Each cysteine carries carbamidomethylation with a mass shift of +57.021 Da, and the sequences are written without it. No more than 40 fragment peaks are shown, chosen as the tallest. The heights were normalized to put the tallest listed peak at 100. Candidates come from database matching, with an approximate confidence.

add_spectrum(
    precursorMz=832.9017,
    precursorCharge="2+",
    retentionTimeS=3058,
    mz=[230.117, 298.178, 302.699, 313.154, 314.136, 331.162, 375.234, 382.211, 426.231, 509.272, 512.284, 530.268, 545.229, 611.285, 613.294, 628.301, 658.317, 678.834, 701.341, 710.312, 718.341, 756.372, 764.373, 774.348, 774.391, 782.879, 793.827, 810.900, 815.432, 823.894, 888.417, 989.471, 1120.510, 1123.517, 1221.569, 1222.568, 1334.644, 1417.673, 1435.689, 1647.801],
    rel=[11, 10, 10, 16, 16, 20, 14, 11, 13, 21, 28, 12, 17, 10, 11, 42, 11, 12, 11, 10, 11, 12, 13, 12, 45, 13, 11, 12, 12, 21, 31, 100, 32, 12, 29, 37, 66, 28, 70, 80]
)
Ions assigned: {"512.284": "y4", "774.391": "y6 +FD", "888.417": "y7 +N", "989.471": "y8 +T", "1120.510": "y9 +M", "1221.569": "y10 +T", "611.285": "y10++", "1334.644": "y11 +L", "1435.689": "y12 +T", "718.341": "y12++", "230.117": "b2 +TQ", "331.162": "b3 +T", "756.372": "y6-H2O", "1417.673": "y12-H2O", "313.154": "b3-H2O", "314.136": "b3-NH3", "426.231": "b4-H2O", "658.317": "b6-H2O", "823.894": "parent-H2O++", "1222.568": "y10 iso1"}
Sequence: TQTLTMTNFDHLDK
Certainty: confident
PTMs: none; Chemical formula: C71H113N19O25S; Theoretical neutral mass: 1663.7876 Da; Bond coverage: 8 of 13; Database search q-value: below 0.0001; Protein match: Intelectin 1 (LOC116040417, A0A8C9ZZQ2); Measured neutral mass: 1663.789 Da; Residues whose order the peaks leave open: T1-Q2, F9-D10, H11-K14

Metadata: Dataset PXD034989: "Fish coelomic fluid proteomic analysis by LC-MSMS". For digestion, trypsin was used. Recorded on timsTOF Pro.